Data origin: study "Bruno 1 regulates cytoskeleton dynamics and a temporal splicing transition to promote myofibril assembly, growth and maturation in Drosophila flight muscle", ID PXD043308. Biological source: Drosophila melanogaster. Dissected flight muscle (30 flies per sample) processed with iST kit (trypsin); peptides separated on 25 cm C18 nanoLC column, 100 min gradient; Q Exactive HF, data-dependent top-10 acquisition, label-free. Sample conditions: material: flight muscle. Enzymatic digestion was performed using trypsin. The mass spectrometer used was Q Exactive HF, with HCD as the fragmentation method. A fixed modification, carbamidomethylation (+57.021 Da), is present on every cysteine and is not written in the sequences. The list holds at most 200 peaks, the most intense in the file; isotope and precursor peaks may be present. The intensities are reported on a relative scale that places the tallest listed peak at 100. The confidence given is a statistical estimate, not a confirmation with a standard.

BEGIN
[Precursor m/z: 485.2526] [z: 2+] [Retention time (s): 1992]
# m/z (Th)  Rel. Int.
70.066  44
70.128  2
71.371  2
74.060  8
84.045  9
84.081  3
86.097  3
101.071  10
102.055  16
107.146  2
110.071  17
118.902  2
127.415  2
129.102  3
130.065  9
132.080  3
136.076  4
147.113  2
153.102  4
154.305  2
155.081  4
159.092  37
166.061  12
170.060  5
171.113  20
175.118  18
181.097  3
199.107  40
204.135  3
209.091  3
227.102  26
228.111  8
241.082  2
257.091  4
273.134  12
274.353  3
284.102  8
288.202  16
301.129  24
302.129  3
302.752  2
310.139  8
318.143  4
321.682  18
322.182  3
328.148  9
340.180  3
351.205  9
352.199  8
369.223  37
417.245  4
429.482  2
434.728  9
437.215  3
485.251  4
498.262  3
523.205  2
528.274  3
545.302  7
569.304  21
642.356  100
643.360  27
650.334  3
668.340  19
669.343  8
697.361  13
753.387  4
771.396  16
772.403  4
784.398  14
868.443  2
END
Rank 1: TPEPQELR [0.99]
Modified residues: none; Elemental formula: C41H68N12O15; Share of listed intensity explained: 57%; Taxon: Drosophila melanogaster
Fragment annotation:
| m/z | ion |
|---|---|
| 642.356 | y5 |
| 70.066 | P immonium |
| 199.107 | b2 |
| 643.360 | y5 M+1 |
| 227.102 | int(PE) |
| 171.113 | a2 |
| 321.682 | y5 2+ |
| 175.118 | y1 |
| 771.396 | y6 |
| 102.055 | E immonium |
| 288.202 | y2 |
| 101.071 | Q immonium |
| 84.045 | E-H2O immonium |
| 328.148 | b3 |
| 434.728 | y7 2+ |
| 74.060 | a1 |
| 310.139 | b3-H2O |
| 545.302 | y4 |
| 753.387 | y6-H2O |
| 417.245 | y3 |
| 772.403 | y6 M+1 |
| 485.251 | precursor 2+ |
| 322.182 | y5 2+ M+1 |
| 209.091 | int(PE-H2O) |
| 181.097 | b2-H2O |
| 528.274 | y4-NH3 |
| 86.097 | L/I immonium |
| 868.443 | y7 |
Probable co-eluting peptide: WSQAEPPR, charge 2, m/z 485.74; its peaks: y3 369.223, y4 498.262, y5 569.304, y6 697.361